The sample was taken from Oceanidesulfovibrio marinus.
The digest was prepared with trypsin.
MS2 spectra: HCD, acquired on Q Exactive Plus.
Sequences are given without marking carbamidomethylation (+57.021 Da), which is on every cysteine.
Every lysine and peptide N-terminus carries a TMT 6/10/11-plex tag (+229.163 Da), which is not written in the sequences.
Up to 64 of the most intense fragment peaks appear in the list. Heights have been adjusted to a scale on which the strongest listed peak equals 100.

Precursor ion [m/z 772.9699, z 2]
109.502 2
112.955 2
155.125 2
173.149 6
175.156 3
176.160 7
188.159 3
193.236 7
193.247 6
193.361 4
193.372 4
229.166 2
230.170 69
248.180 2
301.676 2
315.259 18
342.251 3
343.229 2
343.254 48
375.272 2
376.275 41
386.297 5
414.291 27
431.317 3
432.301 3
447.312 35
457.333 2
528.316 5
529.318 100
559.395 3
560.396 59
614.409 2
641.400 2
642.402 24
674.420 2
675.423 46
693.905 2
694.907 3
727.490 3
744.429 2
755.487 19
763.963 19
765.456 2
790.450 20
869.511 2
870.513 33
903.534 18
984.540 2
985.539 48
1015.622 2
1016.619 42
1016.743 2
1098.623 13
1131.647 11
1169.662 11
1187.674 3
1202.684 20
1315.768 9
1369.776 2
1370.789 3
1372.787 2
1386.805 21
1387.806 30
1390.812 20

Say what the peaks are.
tag ion at 230.17, a1 at 315.26, b1 at 343.25, y1 at 376.28, a2 at 386.30, b2 at 414.29, y2 at 447.31, b3 at 529.32, y3 at 560.40, a4 at 614.41, b4 at 642.40, y4 at 675.42, a5 at 727.49, b5 at 755.49, prec-H2O 2+ at 763.96, y5 at 790.45, b6 at 870.51, y6 at 903.53, b7 at 985.54, y7 at 1016.62, b8 at 1098.62, y8 at 1131.65, b9 at 1169.66, y9 at 1202.68

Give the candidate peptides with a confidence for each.
LADLLDDIAK
Conf.: very strong